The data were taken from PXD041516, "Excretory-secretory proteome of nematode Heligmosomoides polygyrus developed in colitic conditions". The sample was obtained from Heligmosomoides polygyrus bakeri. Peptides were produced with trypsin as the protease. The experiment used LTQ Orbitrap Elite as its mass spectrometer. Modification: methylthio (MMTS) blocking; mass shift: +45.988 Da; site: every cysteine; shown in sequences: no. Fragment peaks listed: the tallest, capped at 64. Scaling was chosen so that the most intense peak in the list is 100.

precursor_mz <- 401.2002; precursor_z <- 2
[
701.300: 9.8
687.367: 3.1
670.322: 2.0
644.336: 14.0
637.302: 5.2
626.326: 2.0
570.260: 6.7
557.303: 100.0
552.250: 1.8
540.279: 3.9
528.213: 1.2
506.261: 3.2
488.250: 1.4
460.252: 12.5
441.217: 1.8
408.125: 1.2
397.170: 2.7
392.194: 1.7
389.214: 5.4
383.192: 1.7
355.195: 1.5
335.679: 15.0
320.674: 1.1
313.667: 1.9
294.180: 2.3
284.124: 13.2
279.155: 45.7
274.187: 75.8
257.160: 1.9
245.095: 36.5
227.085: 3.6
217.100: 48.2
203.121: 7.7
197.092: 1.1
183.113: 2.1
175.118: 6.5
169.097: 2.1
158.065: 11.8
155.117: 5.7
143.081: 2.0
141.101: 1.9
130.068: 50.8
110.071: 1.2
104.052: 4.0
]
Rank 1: [Delta:H(2)C(2)]-MSPADVR
ID confidence: favoured, 80%
Fragment ions: 175.118 y1, 274.187 y2, 389.214 y3, 460.252 y4, 557.303 y5, 279.155 y5^2, 644.336 y6, 158.065 b1, 245.095 b2, 528.213 b5, 257.160 y2-17, 540.279 y5-17, 626.326 y6-18, 313.667 y6-18^2, 227.085 b2-18, 130.068 a1, 217.100 a2, 392.194 prec-18^2, 141.101 int(PA-28), 169.097 int(PA), 284.124 int(PAD), 383.192 int(PADV), 104.052 imm. M